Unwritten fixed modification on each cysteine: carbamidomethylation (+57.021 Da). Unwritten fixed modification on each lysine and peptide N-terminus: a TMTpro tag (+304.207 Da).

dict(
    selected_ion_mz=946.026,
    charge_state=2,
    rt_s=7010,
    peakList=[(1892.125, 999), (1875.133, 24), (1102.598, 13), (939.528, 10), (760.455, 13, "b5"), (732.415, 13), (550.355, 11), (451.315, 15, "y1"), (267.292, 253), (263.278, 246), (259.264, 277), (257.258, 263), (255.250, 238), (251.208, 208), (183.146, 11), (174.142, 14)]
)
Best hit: STGPISVAEYMK (toss-up, 60%)
Precursor neutral mass: 1890.037 Da

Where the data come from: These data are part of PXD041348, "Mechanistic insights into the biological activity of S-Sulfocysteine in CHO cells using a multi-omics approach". Species sampled: Cricetulus griseus. Sample details: run type: fraction series; strain: CHO-K1 GS; material: cells; extract: tryptic peptides, high pH reversed-phase fraction; fraction: fraction 3. Proteins were subjected to digestion with trypsin. The instrument in this experiment was timsTOF Pro.